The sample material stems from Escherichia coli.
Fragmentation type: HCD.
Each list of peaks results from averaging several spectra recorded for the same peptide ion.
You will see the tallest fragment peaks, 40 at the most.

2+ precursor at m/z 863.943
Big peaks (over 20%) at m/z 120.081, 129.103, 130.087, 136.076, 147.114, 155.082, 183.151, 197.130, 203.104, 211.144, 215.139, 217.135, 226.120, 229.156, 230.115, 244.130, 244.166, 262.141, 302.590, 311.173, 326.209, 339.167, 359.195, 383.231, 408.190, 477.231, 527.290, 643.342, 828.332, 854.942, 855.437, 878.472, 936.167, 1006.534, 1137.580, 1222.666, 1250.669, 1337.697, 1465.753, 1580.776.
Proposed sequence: Q(pyro)ALPSRIEQMLSQDK
Reliability: firm, 98%
Could also be: none
Monoisotopic mass: 1725.8720 Da
Matched intensity: 42%
From protein: Glutamine--fructose-6-phosphate aminotransferase [isomerizing] (glmS, P17169)
Identified fragments:
y1-H2O 129.103
y1-NH3 130.087
y1 147.114
a2 155.082
y2-H2O 244.130
y2 262.141
y4 477.231
int(RIEQ) 527.290
prec-H2O++ 854.942
prec-NH3++ 855.437
b8 878.472
b9 1006.534
b10 1137.580
a11 1222.666
b11 1250.669
b12 1337.697
b13 1465.753
b14 1580.776